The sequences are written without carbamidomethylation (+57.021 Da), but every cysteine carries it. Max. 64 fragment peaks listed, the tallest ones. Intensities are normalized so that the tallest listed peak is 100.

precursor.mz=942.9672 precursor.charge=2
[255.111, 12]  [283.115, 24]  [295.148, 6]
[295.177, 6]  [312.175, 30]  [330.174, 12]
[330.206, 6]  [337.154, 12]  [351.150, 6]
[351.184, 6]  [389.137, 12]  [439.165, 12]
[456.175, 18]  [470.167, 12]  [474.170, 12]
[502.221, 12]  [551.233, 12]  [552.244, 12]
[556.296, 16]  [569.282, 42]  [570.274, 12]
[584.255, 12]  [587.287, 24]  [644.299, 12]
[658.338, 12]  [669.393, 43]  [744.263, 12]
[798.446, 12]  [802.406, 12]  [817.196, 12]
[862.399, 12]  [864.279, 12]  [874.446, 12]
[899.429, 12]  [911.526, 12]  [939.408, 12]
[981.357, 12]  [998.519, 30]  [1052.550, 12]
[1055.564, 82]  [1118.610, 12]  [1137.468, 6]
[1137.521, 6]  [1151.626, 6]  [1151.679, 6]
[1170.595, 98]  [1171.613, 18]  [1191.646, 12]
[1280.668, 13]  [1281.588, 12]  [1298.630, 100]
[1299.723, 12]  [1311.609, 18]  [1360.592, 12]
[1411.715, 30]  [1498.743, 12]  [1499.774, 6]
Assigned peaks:
- 312.175: y2+
- 556.296: y4+
- 669.393: y5+
- 911.526: y7+
- 1055.564: y9+
- 1170.595: y10+
- 1298.630: y11+
- 1411.715: y12+
- 1498.743: y13+
- 899.429: y17++
- 587.287: b7+
- 295.148: y2-NH3+
- 255.111: b3-H2O+
- 456.175: b6-H2O+
- 1311.609: b14-H2O+
Call: SQGGGSIQDGSLEIMLHR, probability 99%
Theoretical neutral mass: 1883.9160 Da
Intensity explained: 50%
Bonds covered: 10 of 17
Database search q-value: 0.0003
Precursor neutral mass: 1883.920 Da
Order not fixed by the main ion series: Q2-G5, G10-S11, L12-E13, M15-L16, H17-R18

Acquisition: Origin (species): Oncorhynchus mykiss. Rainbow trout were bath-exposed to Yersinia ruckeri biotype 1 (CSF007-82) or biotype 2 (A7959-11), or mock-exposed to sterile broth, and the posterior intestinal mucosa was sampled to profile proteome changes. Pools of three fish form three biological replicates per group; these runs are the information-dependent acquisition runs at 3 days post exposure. Sample conditions: material: posterior intestinal mucosa; treatment: Yersinia ruckeri biotype 2 (A7959-11) bath exposure; time: 3 days post exposure; extract: FASP tryptic digest. The protease used was trypsin. The measurements were made on TripleTOF 5600.